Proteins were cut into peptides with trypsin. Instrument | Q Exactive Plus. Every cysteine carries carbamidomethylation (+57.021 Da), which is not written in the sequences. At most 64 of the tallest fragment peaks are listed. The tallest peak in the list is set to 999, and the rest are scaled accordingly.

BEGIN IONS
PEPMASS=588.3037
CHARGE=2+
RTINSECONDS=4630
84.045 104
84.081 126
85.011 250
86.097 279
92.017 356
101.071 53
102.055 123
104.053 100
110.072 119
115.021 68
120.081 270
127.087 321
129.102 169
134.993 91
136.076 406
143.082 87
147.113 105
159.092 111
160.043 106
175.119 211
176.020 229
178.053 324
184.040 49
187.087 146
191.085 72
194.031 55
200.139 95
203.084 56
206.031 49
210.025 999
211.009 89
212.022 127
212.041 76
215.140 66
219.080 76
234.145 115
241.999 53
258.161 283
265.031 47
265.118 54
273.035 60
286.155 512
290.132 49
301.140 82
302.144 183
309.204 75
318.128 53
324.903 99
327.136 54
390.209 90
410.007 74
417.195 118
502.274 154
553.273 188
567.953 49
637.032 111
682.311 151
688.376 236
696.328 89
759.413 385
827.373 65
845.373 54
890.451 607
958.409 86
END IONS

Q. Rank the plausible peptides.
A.
1) VWMAVSGAQAR 99%

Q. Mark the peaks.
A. 175.119 [y1], 502.274 [y5], 688.376 [y7], 759.413 [y8], 890.451 [y9], 286.155 [b2], 417.195 [b3], 258.161 [a2], 84.045 [Imm-Q-NH3], 101.071 [Imm-Q], 104.053 [Imm-M], 159.092 [Imm-W]

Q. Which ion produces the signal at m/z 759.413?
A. That peak, m/z 759.413, is y8: the last 8 residues (AVSGAQAR), charge 1+.